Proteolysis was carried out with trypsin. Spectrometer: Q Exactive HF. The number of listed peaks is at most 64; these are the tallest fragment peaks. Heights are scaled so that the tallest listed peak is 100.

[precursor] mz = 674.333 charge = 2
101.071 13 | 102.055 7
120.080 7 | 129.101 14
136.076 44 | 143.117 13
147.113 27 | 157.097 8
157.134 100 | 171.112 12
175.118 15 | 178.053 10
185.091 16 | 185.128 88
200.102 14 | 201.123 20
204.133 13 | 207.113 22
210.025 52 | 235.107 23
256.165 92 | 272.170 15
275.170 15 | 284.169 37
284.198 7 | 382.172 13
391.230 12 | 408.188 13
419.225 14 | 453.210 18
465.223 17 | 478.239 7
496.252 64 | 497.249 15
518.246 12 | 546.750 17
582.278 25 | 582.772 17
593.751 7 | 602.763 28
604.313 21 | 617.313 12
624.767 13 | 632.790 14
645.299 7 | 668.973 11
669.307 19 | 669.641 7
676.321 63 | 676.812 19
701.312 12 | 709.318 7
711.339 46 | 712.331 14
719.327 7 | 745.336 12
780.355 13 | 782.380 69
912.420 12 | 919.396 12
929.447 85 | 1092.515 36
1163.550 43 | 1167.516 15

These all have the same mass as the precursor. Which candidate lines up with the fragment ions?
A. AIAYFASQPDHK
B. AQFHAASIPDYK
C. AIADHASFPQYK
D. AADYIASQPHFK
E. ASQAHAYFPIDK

Selected: A, AIAYFASQPDHK. b and y ions that find a matching peak: 14 for A, 2 for B, 7 for C, 1 for D and 1 for E.

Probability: 90%
Fragment annotation: Imm-Q 101.071 | Imm-F 120.080 | y1-H2O 129.101 | Imm-Y 136.076 | y1 147.113 | a2 157.134 | b2 185.128 | internal AY-CO 207.113 | internal AY 235.107 | b3 256.165 | y2 284.169 | y3-NH3 382.172 | a4 391.230 | b4 419.225 | internal AYFA 453.210 | y8++ 465.223 | y4-H2O 478.239 | y4 496.252 | y9++ 546.750 | y10++ 582.278 | y6 711.339 | y7 782.380 | y8-NH3 912.420 | y8 929.447 | y9 1092.515 | y10 1163.550